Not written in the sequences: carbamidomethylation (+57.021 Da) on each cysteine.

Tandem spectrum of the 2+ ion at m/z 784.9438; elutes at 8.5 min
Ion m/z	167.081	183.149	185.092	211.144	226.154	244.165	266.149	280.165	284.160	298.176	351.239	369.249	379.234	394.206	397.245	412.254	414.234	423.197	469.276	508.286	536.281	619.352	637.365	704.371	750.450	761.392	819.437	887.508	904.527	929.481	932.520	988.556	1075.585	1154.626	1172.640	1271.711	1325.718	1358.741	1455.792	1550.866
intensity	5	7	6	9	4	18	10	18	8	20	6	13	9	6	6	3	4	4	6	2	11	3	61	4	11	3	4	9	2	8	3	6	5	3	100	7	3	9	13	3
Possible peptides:
* LPSVPSTHLPAGPAPK (prob. 99%)
Formula: C72H117N19O20 | Monoisotopic mass: 1567.8722 Da | Precursor error: +0.5 ppm | Intensity explained: 92% | Bond coverage: 12 of 15
Peak labels: [(244.165, "y2"), (412.254, "y4"), (469.276, "y5"), (637.365, "y7"), (750.450, "y8"), (887.508, "y9"), (988.556, "y10"), (1075.585, "y11"), (1172.640, "y12"), (1271.711, "y13"), (1358.741, "y14"), (1455.792, "y15"), (211.144, "b2"), (298.176, "b3"), (397.245, "b4"), (819.437, "b8"), (932.520, "b9"), (1325.718, "b14"), (226.154, "y2-H2O"), (1154.626, "y12-H2O"), (280.165, "b3-H2O"), (379.234, "b4-H2O"), (183.149, "a2"), (369.249, "a4"), (904.527, "a9"), (167.081, "int. PS-H2O"), (185.092, "int. PS"), (266.149, "int. PAP"), (284.160, "int. PSV"), (394.206, "int. PAGPA"), (423.197, "int. PSTH"), (536.281, "int. PSTHL")]

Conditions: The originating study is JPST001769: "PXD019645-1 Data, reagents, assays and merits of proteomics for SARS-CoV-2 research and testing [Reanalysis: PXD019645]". Peptides were generated by digestion with trypsin. MS used: Orbitrap Fusion Lumos.